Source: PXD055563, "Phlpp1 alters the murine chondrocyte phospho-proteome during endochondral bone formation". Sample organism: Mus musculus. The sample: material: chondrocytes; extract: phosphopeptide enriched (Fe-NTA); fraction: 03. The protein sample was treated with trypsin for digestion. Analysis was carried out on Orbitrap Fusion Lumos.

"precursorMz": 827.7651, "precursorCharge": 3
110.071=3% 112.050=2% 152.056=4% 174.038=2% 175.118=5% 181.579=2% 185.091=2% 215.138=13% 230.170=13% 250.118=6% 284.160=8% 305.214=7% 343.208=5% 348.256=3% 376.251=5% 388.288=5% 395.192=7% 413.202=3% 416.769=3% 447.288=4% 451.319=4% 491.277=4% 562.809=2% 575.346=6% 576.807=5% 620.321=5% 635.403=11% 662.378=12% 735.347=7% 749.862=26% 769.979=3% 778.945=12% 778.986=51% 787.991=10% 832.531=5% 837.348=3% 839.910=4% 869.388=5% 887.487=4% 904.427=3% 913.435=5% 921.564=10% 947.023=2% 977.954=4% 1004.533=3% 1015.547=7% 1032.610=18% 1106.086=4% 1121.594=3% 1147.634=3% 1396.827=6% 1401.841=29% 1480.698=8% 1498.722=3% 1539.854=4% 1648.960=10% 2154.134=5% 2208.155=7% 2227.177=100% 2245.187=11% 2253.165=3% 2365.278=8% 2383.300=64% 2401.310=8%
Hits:
#1 [TMTpro]-ADEDK[TMTpro]S[Phospho]DAEGK[TMTpro]PAR 90%
Mods: a TMTpro tag on the N-terminus, a TMTpro tag on K5, phosphorylation on S6 and a TMTpro tag on K11 | Calculated monoisotopic mass: 2480.2730 Da | Precursor error: +0.2 ppm | Intensity explained: 14% | Cleavages seen: 9 of 13 | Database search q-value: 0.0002 | Taxon: Mus musculus
Fragment assignments:
110.071=3%(?) 112.050=2%(?) 152.056=4%(?) 174.038=2%(?) 175.118=5%(y1+) 181.579=2%(?) 185.091=2%(?) 215.138=13%(?) 230.170=13%(?) 250.118=6%(?) 284.160=8%(?) 305.214=7%(whole tag) 343.208=5%(y3+) 348.256=3%(a1+) 376.251=5%(b1+) 388.288=5%(?) 395.192=7%(?) 413.202=3%(?) 416.769=3%(y5++) 447.288=4%(?) 451.319=4%(?) 491.277=4%(b2+) 562.809=2%(?) 575.346=6%(?) 576.807=5%(?) 620.321=5%(b3+) 635.403=11%(?) 662.378=12%(?) 735.347=7%(b4+) 749.862=26%(?) 769.979=3%(?) 778.945=12%(?) 778.986=51%(?) 787.991=10%(?) 832.531=5%(y5+) 837.348=3%(?) 839.910=4%(?) 869.388=5%(?) 887.487=4%(?) 904.427=3%(?) 913.435=5%(?) 921.564=10%(?) 947.023=2%(y12-H3PO4++) 977.954=4%(?) 1004.533=3%(y13-H3PO4++) 1015.547=7%(?) 1032.610=18%(y7+) 1106.086=4%(?) 1121.594=3%(?) 1147.634=3%(y8+) 1396.827=6%(?) 1401.841=29%(?) 1480.698=8%(?) 1498.722=3%(?) 1539.854=4%(?) 1648.960=10%(y10-H3PO4+) 2154.134=5%(?) 2208.155=7%(?) 2227.177=100%(?) 2245.187=11%(?) 2253.165=3%(?) 2365.278=8%(?) 2383.300=64%(?) 2401.310=8%(?)